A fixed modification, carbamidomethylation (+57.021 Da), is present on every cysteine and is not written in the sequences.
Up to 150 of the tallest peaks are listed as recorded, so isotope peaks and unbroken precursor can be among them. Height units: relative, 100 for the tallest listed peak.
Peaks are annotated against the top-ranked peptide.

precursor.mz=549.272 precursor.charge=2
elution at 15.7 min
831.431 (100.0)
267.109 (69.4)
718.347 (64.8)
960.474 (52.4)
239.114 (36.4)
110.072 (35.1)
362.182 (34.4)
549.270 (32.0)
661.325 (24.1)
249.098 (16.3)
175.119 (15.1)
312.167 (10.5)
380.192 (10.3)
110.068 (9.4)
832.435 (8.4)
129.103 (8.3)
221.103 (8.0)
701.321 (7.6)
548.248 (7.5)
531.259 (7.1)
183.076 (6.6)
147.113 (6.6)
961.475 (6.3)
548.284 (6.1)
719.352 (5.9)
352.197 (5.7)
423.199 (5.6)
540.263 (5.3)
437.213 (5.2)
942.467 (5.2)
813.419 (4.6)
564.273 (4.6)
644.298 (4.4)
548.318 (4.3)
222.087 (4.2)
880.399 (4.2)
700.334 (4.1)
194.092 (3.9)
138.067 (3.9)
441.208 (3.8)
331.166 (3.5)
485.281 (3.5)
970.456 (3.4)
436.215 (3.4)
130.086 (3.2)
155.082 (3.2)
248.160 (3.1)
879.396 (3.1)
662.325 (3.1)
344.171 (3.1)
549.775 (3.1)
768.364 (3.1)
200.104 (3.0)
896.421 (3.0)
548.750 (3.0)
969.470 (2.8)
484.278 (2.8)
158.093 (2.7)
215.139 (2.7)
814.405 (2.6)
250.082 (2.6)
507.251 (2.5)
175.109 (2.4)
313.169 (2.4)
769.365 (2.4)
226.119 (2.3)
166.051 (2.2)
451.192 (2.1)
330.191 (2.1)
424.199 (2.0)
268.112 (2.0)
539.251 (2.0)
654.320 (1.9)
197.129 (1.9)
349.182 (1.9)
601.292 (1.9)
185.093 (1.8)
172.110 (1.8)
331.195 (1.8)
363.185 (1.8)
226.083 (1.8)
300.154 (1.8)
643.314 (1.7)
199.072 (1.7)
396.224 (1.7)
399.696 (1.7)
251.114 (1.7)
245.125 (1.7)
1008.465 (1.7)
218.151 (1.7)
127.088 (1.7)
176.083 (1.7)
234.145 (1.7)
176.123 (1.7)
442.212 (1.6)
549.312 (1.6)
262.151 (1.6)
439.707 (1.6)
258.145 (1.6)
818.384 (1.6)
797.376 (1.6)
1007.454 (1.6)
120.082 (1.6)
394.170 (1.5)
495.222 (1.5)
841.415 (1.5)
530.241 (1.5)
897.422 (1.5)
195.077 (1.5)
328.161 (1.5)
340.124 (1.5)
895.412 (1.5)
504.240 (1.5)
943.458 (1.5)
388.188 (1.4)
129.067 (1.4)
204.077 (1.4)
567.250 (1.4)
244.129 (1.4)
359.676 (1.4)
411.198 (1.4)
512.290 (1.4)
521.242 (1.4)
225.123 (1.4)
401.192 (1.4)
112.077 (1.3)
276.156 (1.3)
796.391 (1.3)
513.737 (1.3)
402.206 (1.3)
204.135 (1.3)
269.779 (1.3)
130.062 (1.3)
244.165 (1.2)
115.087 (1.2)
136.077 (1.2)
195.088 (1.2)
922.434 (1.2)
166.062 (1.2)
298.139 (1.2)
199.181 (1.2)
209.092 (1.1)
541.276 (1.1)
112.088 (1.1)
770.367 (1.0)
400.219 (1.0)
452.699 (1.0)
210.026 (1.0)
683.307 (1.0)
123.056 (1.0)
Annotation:
* 175.119 = y1
* 262.151 = y2
* 349.182 = y3
* 436.215 = y4
* 507.251 = y5
* 564.273 = y6
* 661.325 = y7
* 331.166 = y7^2
* 718.347 = y8
* 359.676 = y8^2
* 831.431 = y9
* 960.474 = y10
* 267.109 = b2
* 380.192 = b3
* 437.213 = b4
* 158.093 = y1-NH3
* 245.125 = y2-NH3
* 643.314 = y7-H2O
* 644.298 = y7-NH3
* 700.334 = y8-H2O
* 701.321 = y8-NH3
* 813.419 = y9-H2O
* 814.405 = y9-NH3
* 942.467 = y10-H2O
* 249.098 = b2-H2O
* 362.182 = b3-H2O
* 818.384 = b9-H2O
* 239.114 = a2
* 352.197 = a3
* 540.263 = precursor-H2O^2
* 549.270 = precursor^2
* 127.088 = internal GP-CO
* 129.067 = internal GA
* 155.082 = internal GP
* 226.119 = internal PGA
* 300.154 = internal ELG
* 110.072 = Imm-H
* 112.088 = Imm-R-NH3
* 176.123 = y1 13C
* 268.112 = b2 13C
* 363.185 = b3-H2O 13C
* 549.775 = precursor^2 13C
* 662.325 = y7 13C
* 719.352 = y8 13C
* 832.435 = y9 13C
* 961.475 = y10 13C
First choice: HELGPGASSSR (prob. 99%)
Mods: none | Chemical formula: C44H72N16O17 | Calculated mass: 1096.5261 Da | Bonds covered: 10 of 10 | Protein: Steroid 21-hydroxylase (CYP21A2, P08686) | Protein's organism: Homo sapiens | Order taken from the database: none

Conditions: The sample was sourced from Homo sapiens. Ion dissociation was performed by HCD.